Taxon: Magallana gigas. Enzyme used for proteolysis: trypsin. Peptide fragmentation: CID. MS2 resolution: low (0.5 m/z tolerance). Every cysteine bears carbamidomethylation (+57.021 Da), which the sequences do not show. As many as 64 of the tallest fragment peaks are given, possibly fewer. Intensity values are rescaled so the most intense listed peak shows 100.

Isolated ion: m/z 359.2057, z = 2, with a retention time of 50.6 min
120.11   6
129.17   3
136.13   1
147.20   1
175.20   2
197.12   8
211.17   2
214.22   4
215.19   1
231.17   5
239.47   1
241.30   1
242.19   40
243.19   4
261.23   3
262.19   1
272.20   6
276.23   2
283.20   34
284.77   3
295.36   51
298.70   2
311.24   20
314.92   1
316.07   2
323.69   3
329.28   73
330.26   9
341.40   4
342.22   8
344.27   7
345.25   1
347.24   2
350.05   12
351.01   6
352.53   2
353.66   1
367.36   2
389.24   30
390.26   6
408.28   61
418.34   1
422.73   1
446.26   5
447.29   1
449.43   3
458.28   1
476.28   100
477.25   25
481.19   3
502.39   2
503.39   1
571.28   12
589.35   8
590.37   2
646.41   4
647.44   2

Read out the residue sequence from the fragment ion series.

A neutral mass of 716.397 Da follows from the precursor at m/z 359.2057 with charge 2+.

y fragments, read from the C-terminus, starting with one water and one proton (19.018):
y1 175.20: +156.18 = R
y2 272.20: +97.00 = P
y3 329.28: +57.08 = G
y4 476.28: +147.00 = F
y5 589.35: +113.07 = L/I
y6 646.41: +57.06 = G
Delta mass, final y ion to intact peptide (MH+): 70.99 = A

Start at 1.007 (a proton) and follow the b series from the N-terminus:
b(n) 129.17: +128.16 = a gap consistent with K/Q, or A + G
b(n) 242.19: +113.02 = L/I
b(n) 389.24: +147.05 = F
b(n) 446.26: +57.02 = G
How far from the last b ion to MH+ minus water? 253.13 = a gap consistent with P + R

Record: peptide AGLFGPR, matched; mass 716.397 Da, calculated. Caveat: nothing in these steps tells L from I.

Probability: 0.99
Ions assigned: imm F (120.11); b2 (129.17); y1 (175.20); a3 (214.22); b3 (242.19); y2 (272.20); y5++ (295.36); y3-H2O (311.24); y6++ (323.69); y3 (329.28); precursor-H2O++ (350.05); b4 (389.24); b4 13C (390.26); b5 (446.26); b5 13C (447.29); y4 (476.28); y4 13C (477.25); y5-H2O (571.28); y5 (589.35); y5 13C (590.37); y6 (646.41); y6 13C (647.44)